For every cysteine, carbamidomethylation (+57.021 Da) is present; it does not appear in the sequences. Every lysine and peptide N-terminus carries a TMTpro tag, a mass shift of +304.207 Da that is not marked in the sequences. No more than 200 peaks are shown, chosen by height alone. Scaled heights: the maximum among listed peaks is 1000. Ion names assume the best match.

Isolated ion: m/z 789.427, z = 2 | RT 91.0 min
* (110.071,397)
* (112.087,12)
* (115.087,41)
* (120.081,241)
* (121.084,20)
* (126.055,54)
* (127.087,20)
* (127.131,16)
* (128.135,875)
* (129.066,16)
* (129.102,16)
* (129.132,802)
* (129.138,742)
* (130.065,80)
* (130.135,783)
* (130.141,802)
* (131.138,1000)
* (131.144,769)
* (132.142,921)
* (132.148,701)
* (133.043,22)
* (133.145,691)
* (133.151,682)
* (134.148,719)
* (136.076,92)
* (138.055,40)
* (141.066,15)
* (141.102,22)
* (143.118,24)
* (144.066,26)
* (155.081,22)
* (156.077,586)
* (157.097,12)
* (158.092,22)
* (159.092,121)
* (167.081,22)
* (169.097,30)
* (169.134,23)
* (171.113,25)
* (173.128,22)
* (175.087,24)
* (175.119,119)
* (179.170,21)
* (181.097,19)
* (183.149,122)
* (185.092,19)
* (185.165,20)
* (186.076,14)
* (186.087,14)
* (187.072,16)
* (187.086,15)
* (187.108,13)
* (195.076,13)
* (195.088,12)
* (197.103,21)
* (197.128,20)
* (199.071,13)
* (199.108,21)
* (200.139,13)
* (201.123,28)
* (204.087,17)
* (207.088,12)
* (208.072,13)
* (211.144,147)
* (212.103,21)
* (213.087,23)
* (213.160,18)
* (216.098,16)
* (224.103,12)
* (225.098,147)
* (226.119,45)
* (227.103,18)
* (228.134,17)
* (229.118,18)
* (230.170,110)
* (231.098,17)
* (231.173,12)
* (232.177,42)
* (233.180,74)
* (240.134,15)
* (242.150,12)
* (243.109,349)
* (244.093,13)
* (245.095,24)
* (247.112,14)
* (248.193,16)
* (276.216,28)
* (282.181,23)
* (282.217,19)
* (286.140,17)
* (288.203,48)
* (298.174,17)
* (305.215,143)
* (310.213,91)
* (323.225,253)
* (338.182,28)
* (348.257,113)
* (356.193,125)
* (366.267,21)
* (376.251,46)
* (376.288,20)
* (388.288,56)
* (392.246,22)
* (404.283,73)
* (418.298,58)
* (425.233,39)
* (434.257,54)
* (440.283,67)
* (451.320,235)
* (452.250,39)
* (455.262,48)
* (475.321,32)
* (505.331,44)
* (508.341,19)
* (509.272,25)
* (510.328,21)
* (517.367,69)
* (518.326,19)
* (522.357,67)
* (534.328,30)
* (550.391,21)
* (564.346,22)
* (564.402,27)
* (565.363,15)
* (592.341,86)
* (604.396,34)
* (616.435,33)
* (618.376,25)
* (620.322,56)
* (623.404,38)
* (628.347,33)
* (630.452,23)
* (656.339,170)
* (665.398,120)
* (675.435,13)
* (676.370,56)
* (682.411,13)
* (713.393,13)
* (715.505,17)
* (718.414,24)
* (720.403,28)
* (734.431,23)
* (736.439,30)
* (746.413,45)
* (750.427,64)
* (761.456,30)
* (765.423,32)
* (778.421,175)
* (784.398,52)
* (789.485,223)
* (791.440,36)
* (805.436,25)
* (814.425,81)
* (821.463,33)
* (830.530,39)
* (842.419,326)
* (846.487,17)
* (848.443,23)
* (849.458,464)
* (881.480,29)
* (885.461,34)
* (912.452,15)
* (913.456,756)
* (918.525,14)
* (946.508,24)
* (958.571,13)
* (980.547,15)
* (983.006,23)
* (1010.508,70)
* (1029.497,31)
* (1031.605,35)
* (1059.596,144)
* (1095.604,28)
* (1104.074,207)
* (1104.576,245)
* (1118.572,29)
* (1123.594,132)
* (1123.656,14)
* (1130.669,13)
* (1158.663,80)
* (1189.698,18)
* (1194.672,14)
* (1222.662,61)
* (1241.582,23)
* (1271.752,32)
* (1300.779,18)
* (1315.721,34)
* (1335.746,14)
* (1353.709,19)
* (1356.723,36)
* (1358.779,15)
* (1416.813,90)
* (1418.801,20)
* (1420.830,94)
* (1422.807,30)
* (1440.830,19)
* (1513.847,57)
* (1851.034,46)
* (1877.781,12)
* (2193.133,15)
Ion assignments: 156.08 y1+ +H, 243.11 y2+ +S, 356.19 y3+ +L, 455.26 y4+ +V, 665.40 y6+ +PL, 736.44 y7+ +A, 452.25 b1+ +M[Oxidation], 509.27 b2+ +G, 656.34 b3+ +F, 842.42 b4+ +W, 913.46 b5+ +A, 1010.51 b6+ +P, 1123.59 b7+ +L, 1222.66 b8+ +V, 1335.75 b9+ +L, 225.10 y2-H2O+, 338.18 y3-H2O+, 592.34 b3-CH4SO+, 778.42 b4-CH4SO+, 849.46 b5-CH4SO+, 946.51 b6-CH4SO+, 1059.60 b7-CH4SO+, 1158.66 b8-CH4SO+, 1271.75 b9-CH4SO+, 1358.78 b10-CH4SO+, 628.35 a3+, 814.43 a4+, 885.46 a5+, 1095.60 a7+, 1194.67 a8+, 141.10 internal AP-CO, 169.10 internal AP, 173.13 internal LS-CO, 183.15 internal PL-CO, 185.17 internal LV-CO, 201.12 internal LS, 211.14 internal PL, 213.16 internal LV, 282.18 internal APL, 310.21 internal PLV, 510.33 internal PLVLS, 110.07 H immonium, 120.08 F immonium, 159.09 W immonium, 305.22 whole tag, 127.13 tag reporter, 128.14 tag reporter, 129.13 tag reporter, 129.14 tag reporter, 130.14 tag reporter, 130.14 tag reporter, 131.14 tag reporter, 131.14 tag reporter, 132.14 tag reporter, 132.15 tag reporter, 133.15 tag reporter, 133.15 tag reporter, 134.15 tag reporter, 121.08 F immonium M+1
Ranking:
- M[Oxidation]GFWAPLVLSH | 99%
Modified residues: oxidation on M1
Chemical formula: C69[13C]7H113N15[15N]2O17S
Matched intensity: 74%
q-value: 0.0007
Specificity: one end was not made by the enzyme

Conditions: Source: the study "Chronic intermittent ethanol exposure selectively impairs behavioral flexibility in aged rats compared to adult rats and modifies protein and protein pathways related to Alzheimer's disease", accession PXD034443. The biological source of the sample is Rattus norvegicus. Proteins were digested with trypsin. Instrument used: Q Exactive HF.